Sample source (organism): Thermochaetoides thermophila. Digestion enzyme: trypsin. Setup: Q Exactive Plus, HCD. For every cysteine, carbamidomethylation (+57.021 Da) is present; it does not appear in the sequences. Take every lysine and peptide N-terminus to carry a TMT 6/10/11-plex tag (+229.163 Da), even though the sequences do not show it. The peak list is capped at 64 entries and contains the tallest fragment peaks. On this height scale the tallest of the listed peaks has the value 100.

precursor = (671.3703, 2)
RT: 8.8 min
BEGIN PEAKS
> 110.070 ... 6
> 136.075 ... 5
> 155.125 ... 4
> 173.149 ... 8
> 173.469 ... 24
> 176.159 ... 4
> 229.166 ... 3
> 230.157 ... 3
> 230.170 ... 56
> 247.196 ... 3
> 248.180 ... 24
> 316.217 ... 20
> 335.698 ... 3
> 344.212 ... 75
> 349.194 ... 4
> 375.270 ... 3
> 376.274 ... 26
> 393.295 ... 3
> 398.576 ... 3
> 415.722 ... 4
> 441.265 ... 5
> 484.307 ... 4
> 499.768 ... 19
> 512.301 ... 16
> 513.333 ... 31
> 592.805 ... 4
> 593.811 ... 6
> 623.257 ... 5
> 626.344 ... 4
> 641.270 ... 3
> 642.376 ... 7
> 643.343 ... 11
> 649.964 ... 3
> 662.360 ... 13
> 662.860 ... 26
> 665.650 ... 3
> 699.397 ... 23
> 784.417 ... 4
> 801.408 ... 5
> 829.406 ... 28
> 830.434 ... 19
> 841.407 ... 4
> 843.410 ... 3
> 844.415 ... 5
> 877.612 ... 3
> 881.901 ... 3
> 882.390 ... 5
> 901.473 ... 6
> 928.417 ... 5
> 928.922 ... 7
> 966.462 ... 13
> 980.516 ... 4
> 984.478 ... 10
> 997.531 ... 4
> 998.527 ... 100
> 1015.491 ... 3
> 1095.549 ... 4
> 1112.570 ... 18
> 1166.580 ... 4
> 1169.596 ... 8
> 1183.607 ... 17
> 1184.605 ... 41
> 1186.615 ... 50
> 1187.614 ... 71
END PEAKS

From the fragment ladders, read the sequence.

Given a precursor m/z of 671.3703 and a charge of 2+, the neutral mass equals 1340.726 Da.

y series, read from the C-terminus, beginning at water plus a proton (19.018):
y1 376.274: +357.256 = K(+229.16)
y2 513.333: +137.059 = H
y3 642.376: +129.043 = E
y4 699.397: +57.021 = G
y5 830.434: +131.037 = M
y6 901.473: +71.039 = A
y7 998.527: +97.054 = P
Between the last y ion and the whole peptide (MH+): 343.21 = N with the terminal +229.16

b ions: N-terminus first, starting mass one proton (1.007):
b1 344.212: +343.205 = N with the terminal +229.16
b2 441.265: +97.053 = P
b3 512.301: +71.036 = A
b4 643.343: +131.042 = M
b(n) 829.406: +186.063 = possibly W, or A + D, or E + G (order not shown)
b(n) 966.462: +137.056 = H
Final b -> MH+ less water: 357.26 = K(+229.16)

The matched peptide reads NPAMGEHK and has a calculated mass of 1340.728 Da.

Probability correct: 99%
Ion assignments: immonium H 110.070 | whole tag 230.170 | a(1) 316.217 | b(1) 344.212 | y(1) 376.274 | y(5)²⁺ 415.722 | b(2) 441.265 | a(3) 484.307 | y(7)²⁺ 499.768 | b(3) 512.301 | y(2) 513.333 | internal PAMGEH 623.257 | y(3) 642.376 | b(4) 643.343 | precursor-H2O²⁺ 662.360 | precursor-NH3²⁺ 662.860 | y(4) 699.397 | a(6) 801.408 | b(6) 829.406 | y(5) 830.434 | y(6) 901.473 | b(7) 966.462 | y(7)-H2O 980.516 | y(7) 998.527